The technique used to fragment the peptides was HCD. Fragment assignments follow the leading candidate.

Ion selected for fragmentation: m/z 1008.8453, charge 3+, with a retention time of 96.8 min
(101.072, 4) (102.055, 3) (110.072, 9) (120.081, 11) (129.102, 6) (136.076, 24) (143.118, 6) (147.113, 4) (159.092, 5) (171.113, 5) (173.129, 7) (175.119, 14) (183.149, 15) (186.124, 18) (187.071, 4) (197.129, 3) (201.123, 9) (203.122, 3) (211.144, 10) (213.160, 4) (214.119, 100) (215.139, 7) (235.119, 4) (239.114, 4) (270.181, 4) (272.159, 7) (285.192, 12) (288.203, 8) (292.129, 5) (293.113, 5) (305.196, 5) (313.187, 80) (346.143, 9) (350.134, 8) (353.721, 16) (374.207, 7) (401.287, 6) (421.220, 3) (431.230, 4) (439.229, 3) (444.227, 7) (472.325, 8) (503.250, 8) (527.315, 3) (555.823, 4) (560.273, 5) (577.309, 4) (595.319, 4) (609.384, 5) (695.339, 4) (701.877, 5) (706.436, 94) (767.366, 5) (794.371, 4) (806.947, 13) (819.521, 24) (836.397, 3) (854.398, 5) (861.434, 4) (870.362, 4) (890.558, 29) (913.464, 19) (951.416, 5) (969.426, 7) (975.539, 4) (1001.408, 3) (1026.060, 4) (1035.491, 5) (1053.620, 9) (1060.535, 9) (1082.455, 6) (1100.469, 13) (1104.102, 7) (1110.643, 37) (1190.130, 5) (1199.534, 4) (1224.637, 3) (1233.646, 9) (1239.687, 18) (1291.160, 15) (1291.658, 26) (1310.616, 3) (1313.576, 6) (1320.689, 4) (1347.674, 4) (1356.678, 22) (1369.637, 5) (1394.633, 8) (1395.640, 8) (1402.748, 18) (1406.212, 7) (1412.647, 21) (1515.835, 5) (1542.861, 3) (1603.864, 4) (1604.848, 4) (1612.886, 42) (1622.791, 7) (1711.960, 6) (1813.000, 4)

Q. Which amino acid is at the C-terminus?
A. Arginine (R).

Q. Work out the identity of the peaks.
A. y_1 +R at 175.119; y_2 +L at 288.203; y_3 +I at 401.287; y_4 +A at 472.325; y_5 +H at 609.384; y_5++ at 305.196; y_6 +P at 706.436; y_6++ at 353.721; y_7 +L at 819.521; y_8 +A at 890.558; y_9 +Y at 1053.620; y_9++ at 527.315; y_10 +G at 1110.643; y_10++ at 555.823; y_11 +E at 1239.687; y_12 +Y at 1402.748; y_12++ at 701.877; y_13 +I at 1515.835; y_14 +P at 1612.886; y_14++ at 806.947; y_15 +V at 1711.960; y_16 +T at 1813.000; y_17++ +H at 975.539; y_18++ +T at 1026.060; y_20++ +GV at 1104.102; y_22++ +GD at 1190.130; y_23++ +S at 1233.646; y_24++ +D at 1291.160; y_25++ +M at 1356.678; y_26++ +V at 1406.212; b_2 +[Carbamyl]-GI at 214.119; b_3 +V at 313.187; b_4 +M at 444.227; b_13 at 1313.576; b_14 +V at 1412.647; b_16 +PI at 1622.791; y_23-H2O++ at 1224.637; y_25-H2O++ at 1347.674; b_14-H2O at 1394.633; a_2 at 186.124; a_3 at 285.192; int. VT-CO at 173.129; int. PI-CO at 183.149; int. EG at 187.071; int. VP at 197.129; int. VT at 201.123; int. PI at 211.144; int. IV at 213.160; int. PH at 235.119; int. TH at 239.114; int. GYA at 292.129; int. YE at 293.113; int. VMD at 346.143; int. YEG at 350.134; int. PIY at 374.207; int. VTHT at 439.229; int. PIYE at 503.250; int. PIYEG at 560.273; Imm-E at 102.055; Imm-H at 110.072; Imm-Y at 136.076; y_24++ M+1 at 1291.658; b_14-H2O M+1 at 1395.640

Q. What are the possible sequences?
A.
  [Carbamyl]-GIVMDSGDGVTHTVPIYEGYALPHAILR (prob. 99%)

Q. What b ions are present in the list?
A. b2, b3, b4, b13, b14 and b16.